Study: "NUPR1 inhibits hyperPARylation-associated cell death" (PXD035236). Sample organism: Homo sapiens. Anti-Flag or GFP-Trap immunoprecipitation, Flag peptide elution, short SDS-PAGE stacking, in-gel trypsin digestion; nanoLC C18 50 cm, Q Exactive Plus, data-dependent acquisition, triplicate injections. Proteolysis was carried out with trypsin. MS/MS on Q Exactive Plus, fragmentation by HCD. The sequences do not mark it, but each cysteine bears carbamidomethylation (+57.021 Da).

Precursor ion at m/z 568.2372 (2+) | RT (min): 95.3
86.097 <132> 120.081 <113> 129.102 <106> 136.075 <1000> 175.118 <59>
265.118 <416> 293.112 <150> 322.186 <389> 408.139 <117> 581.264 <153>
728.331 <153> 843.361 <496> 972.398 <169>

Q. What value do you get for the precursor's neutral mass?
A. That works out to 1134.460 Da: (m/z − 1.00728) × 2.

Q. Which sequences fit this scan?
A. YEDFSGDFR - firm, 99%

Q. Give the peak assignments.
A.
mz,ion
120.08,imm. F
136.08,imm. Y
175.12,y1
265.12,a2
293.11,b2
322.19,y2
408.14,b3
581.26,y5
728.33,y6
843.36,y7
972.40,y8